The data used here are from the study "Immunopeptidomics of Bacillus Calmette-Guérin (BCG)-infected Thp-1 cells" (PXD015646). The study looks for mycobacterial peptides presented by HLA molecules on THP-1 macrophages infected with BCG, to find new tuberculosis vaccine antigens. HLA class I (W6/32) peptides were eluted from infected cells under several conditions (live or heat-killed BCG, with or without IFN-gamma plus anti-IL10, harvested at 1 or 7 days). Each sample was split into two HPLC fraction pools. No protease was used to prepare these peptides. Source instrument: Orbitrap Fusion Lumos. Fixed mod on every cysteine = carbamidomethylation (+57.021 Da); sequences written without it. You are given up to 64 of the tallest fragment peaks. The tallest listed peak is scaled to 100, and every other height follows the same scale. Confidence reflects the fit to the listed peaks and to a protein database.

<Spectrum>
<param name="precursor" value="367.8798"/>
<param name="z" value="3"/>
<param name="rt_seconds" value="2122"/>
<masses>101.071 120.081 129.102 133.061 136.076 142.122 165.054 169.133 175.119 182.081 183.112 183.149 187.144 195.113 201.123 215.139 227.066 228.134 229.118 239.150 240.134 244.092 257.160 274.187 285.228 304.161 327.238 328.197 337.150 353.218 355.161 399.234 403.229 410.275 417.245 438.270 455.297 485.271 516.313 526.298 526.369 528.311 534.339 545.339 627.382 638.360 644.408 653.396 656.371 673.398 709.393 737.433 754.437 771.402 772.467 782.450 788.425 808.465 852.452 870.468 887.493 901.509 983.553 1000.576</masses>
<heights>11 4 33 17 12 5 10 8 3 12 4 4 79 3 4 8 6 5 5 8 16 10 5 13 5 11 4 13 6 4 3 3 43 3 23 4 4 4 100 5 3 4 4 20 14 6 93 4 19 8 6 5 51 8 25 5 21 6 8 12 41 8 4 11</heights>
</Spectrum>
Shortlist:
* TIDQKIVER (confident, 99%)
PTMs: none; Formula: C47H84N14O16; Calculated monoisotopic mass: 1100.6190 Da; Precursor mass error: -1.3 ppm; Matched intensity: 53%; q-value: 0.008; Measured neutral mass: 1100.618 Da; Residues whose order the peaks leave open: none
Explained peaks: 175.12 -> y1, 304.16 -> y2, 403.23 -> y3, 516.31 -> y4, 644.41 -> y5, 772.47 -> y6, 887.49 -> y7, 1000.58 -> y8, 215.14 -> b2, 627.38 -> y5-NH3, 870.47 -> y7-NH3, 983.55 -> y8-NH3, 187.14 -> a2, 201.12 -> ID-CO internal, 229.12 -> ID internal, 244.09 -> DQ internal, 257.16 -> QK internal, 485.27 -> IDQK internal, 101.07 -> imm(Q)